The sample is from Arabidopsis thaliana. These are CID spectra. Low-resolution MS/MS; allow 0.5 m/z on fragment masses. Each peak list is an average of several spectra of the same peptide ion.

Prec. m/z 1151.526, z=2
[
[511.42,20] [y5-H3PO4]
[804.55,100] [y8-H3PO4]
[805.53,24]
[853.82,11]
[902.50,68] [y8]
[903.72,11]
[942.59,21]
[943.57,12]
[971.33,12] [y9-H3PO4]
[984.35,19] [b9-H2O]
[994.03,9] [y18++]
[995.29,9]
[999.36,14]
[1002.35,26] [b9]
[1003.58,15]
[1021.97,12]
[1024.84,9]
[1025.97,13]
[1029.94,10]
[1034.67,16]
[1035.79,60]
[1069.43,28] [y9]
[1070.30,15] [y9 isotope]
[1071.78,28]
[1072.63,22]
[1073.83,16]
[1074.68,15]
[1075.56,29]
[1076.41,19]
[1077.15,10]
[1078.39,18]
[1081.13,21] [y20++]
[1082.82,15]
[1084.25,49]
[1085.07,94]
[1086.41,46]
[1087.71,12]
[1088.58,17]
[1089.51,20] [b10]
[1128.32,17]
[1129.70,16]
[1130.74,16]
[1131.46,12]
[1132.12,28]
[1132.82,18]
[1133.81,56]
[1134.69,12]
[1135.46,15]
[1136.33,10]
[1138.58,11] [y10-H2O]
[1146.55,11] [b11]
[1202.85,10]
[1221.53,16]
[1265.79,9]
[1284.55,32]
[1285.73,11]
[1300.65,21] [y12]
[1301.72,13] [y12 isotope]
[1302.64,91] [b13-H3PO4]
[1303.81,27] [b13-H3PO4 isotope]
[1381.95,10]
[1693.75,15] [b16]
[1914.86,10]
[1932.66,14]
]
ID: (me2)-LSSSPQC(cam)TLSGSS(ph)PPVGS(ph)LPK(me2) - 0.90 or (me2)-LSSSPQC(cam)TLSGS(ph)SPPVGS(ph)LPK(me2) - 0.10
Too few site-determining ions to place the modification firmly.
PTMs: dimethylation on the N-terminus, carbamidomethylation on C7, phosphorylation on S13, phosphorylation on S18 and dimethylation on K21; Molecular formula: C92H158N24O38P2S; Protein match: La-related protein 1A (LARP1A, Q940X9); Residues: 632-652; Stretches of unproven order: S4-L9, P14-V16, G17-K21